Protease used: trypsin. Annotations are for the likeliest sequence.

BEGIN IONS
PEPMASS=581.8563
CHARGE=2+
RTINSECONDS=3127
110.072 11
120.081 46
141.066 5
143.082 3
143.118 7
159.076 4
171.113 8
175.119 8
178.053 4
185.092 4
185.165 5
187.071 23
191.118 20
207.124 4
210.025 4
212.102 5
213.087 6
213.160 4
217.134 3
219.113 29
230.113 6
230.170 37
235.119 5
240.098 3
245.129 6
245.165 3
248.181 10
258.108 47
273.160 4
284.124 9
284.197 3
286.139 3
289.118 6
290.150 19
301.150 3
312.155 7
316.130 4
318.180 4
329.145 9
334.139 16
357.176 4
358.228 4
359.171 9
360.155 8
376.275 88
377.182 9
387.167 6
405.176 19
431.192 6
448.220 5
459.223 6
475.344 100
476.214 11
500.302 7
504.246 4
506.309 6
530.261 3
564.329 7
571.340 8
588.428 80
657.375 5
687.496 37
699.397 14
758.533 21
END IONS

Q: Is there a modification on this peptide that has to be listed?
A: Yes, report a TMT 6/10/11-plex tag on K9.

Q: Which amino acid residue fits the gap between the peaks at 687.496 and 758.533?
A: A residue mass of 71.037, that of alanine (A), matches the observed gap of 71.037.

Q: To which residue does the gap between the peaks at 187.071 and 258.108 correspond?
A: The step is 71.037; alanine (A) has residue mass 71.037 and matches it.

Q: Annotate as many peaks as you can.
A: y1 at 376.275, y2 at 475.344, y3 at 588.428, y4 at 687.496, y5 at 758.533, b2 at 187.071, b3 at 258.108, b4 at 405.176, b5 at 476.214, b3-H2O at 240.098, b4-H2O at 387.167, a2 at 159.076, a3 at 230.113, a4 at 377.182, a5 at 448.220, internal AV-CO at 143.118, internal AV at 171.113, internal VI-CO at 185.165, internal AF-CO at 191.118, internal VI at 213.160, internal AF at 219.113, internal AVI at 284.197, internal AFA at 290.150, internal FAV at 318.180, internal DAF at 334.139, imm(F) at 120.081, cleaved tag at 230.170

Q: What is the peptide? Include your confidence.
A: ADAFAVIVK(tmt) - confident, 99%

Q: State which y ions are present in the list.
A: y1, y2, y3, y4 and y5.

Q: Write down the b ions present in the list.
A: b2, b3, b4 and b5.